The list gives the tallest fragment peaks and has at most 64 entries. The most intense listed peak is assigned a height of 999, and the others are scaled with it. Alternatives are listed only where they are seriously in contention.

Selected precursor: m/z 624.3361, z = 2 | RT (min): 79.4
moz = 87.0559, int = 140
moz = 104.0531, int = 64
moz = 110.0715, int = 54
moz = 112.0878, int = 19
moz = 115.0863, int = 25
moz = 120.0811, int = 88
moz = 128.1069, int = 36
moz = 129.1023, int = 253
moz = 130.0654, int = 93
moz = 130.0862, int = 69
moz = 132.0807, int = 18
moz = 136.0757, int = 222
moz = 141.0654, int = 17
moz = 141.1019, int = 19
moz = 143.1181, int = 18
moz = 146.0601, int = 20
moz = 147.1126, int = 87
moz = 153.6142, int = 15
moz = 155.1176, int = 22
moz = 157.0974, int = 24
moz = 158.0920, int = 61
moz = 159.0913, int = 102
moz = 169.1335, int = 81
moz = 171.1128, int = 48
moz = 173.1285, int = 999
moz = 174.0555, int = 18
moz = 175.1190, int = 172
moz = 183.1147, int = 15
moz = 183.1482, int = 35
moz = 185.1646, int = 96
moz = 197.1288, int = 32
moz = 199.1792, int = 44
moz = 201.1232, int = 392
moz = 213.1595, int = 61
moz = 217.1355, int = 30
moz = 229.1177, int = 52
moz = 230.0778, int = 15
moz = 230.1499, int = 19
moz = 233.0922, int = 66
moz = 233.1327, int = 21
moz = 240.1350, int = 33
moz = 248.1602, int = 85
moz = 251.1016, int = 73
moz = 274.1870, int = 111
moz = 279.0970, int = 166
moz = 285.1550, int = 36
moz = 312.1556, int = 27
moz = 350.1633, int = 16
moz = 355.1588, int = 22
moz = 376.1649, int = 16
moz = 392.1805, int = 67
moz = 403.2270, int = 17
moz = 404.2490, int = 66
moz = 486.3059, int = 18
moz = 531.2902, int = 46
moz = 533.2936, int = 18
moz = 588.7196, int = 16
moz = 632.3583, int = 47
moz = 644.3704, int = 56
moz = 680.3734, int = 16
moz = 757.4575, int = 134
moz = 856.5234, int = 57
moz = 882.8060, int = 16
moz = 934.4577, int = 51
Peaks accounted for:
- 147.11: y1 +K
- 248.16: y2 +T
- 404.25: y4 +GV
- 533.29: y5 +E
- 632.36: y6 +V
- 934.46: y9 +GNM
- 201.12: b2 +SL
- 129.10: y1-H2O
- 130.09: y1-NH3
- 230.15: y2-H2O
- 183.11: b2-H2O
- 173.13: a2
- 285.16: internal LGN
- 87.06: imm(N)
- 104.05: imm(M)
Candidate sequences: {"SLLGNMVEGVTK": "confident, 99%"}
Bond coverage: 7 of 11
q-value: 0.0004
Protein: Large ribosomal subunit protein uL6 (rplF, A0A0B6ALR2)
Protein positions: 70-81
Order not shown by the fragments: S1-L2, G4-M6, G9-V10

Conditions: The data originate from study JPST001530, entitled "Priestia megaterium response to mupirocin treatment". Source species: Priestia megaterium NBRC 15308 = ATCC 14581. Conditions of this sample: strain: NBRC 15308 (ATCC 14581). Digestion: trypsin. MS instrument: Q Exactive.